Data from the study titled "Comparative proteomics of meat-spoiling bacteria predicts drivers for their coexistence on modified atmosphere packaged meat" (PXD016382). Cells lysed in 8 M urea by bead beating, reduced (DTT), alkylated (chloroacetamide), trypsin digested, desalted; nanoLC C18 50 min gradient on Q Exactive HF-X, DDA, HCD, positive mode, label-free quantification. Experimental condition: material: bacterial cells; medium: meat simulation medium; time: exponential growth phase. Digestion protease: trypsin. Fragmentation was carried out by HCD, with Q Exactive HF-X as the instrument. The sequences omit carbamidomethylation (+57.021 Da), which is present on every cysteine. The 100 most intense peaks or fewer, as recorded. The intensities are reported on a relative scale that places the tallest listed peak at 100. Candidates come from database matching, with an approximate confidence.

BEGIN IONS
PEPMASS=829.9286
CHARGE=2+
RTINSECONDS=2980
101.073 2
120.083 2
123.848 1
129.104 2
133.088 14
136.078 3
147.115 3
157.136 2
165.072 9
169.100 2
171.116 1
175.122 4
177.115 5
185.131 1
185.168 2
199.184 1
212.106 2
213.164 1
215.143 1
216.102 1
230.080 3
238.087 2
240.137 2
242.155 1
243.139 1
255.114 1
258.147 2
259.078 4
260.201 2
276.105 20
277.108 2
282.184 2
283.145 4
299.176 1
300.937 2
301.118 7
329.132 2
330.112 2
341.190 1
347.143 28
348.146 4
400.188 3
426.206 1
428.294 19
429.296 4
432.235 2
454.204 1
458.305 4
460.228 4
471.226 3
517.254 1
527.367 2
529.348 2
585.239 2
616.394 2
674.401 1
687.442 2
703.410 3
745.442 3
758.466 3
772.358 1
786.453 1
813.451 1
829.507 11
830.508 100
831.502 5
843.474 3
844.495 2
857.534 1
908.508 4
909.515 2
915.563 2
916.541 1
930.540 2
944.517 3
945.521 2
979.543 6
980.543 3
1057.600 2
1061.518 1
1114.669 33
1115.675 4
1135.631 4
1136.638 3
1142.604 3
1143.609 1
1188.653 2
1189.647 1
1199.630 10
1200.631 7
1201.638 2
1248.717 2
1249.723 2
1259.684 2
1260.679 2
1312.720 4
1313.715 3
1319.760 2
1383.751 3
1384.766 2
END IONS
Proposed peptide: M(+15.99)QALGYAYAM(+15.99)VPAIK
Probability correct: 99%
Other contenders: none close
Modified residues: oxidation on M1 and oxidation on M10
Chemical formula: C75H119N17O21S2
Calculated mass: 1657.8208 Da
Protein: PTS mannose transporter subunit IID (levG, A0A1D2KE59)
Protein's organism: Brochothrix thermosphacta
Residues the ladder does not order: M1-Q2, P12-A13
Explained peaks: y1 at 147.12 | y2 at 260.20 | y4 at 428.29 | y5 at 527.37 | y6 at 674.40 | y7 at 745.44 | y8 at 908.51 | y9 at 979.54 | y10 at 1142.60 | y11 at 1199.63 | y12 at 1312.72 | y13 at 1383.75 | b2 at 276.11 | b3 at 347.14 | b4 at 460.23 | b5 at 517.25 | y1-18 at 129.10 | y11-64 at 1135.63 | y12-64 at 1248.72 | y13-64 at 1319.76 | b2-64 at 212.11 | b2-17 at 259.08 | b3-64 at 283.15 | b3-18 at 329.13 | b3-17 at 330.11 | a4 at 432.24 | int. ALG at 242.16 | int. PAI at 282.18 | imm. Q at 101.07 | imm. Y at 136.08 | b2+i at 277.11 | b3+i at 348.15 | y4+i at 429.30 | y8+i at 909.52 | y9+i at 980.54 | y11-64+i at 1136.64 | y10+i at 1143.61 | y11+i at 1200.63 | y11+2i at 1201.64 | y12-64+i at 1249.72 | y12+i at 1313.72 | y13+i at 1384.77